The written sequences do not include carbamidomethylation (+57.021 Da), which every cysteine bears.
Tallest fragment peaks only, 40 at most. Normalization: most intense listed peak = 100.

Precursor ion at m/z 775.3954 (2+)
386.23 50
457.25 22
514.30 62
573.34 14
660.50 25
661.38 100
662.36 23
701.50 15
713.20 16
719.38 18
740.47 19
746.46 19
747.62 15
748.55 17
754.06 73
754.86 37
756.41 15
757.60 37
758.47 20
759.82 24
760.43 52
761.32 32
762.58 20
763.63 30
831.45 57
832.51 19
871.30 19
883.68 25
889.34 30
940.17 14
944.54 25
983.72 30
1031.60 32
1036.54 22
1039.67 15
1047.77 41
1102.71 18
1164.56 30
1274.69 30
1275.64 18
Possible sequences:
  FQGDASLAVFGAPNR [99%]
Mods: none | Molecular formula: C69H104N20O21 | Error: +5.0 ppm | Explained intensity: 54% | Cleavages seen: 10 of 14 | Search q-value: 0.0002 | Source protein: Uncharacterized protein Rv1320c (Rv1320c, P9WQ29) | Measured neutral mass: 1548.776 Da | Residues the ladder does not order: F1-Q2, G3-D4, P13-R15
Annotated peaks: {"386.23": "y3", "457.25": "y4", "514.30": "y5", "661.38": "y6", "662.36": "y6 isotope", "719.38": "b7", "760.43": "y7", "761.32": "y7 isotope", "831.45": "y8", "832.51": "y8 isotope", "889.34": "b9", "944.54": "y9", "1031.60": "y10", "1036.54": "b10", "1102.71": "y11", "1164.56": "b12", "1274.69": "y13", "1275.64": "y13 isotope"}

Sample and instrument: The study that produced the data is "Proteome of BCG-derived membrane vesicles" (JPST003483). Sampled organism(s): Mycobacterium tuberculosis variant bovis BCG. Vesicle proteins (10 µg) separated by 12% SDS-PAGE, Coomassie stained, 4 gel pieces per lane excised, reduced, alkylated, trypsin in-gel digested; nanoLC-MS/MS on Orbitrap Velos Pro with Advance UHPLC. Conditions of this sample: strain: BCG; material: membrane vesicles; extract: SDS-PAGE in-gel tryptic digest. Proteolysis: trypsin. The measurements were made on LTQ Orbitrap Velos Pro. The fragment scans are low resolution (about ±0.5 m/z).